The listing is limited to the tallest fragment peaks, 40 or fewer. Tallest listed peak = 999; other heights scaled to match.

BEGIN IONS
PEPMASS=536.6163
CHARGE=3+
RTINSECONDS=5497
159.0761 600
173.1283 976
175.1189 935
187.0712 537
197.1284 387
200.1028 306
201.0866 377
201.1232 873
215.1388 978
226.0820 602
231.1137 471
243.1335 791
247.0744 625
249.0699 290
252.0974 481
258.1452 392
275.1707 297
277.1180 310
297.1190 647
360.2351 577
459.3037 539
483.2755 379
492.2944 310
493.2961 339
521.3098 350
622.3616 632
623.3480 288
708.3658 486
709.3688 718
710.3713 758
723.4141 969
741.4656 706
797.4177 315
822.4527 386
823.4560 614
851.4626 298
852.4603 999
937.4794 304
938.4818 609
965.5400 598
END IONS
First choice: ENAQSLLETYVGKR (confidence 0.99)
Formula: C69H114N20O24 | Monoisotopic mass: 1606.8315 Da | Mass error: -2.7 ppm | Bonds covered: 7 of 13 | Observed mass: 1606.827 Da | Order not fixed by the main ion series: E1-L6, G12-K13
Ion assignments:
- y7+, 852.46
- y6+, 723.41
- y1+, 175.12
- b3-H2O+, 297.12
- y5+, 622.36
- b2-H2O+, 226.08
- y8+, 965.54
- y3+, 360.24
- y4+, 459.30
- b13-H2O++, 708.37
- y8++, 483.28

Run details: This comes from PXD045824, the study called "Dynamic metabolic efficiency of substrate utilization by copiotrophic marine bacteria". Species in the dataset: Alteromonas macleodii and Ruegeria pomeroyi DSS-3. Digestion of the proteins employed trypsin. Measured on Orbitrap Fusion.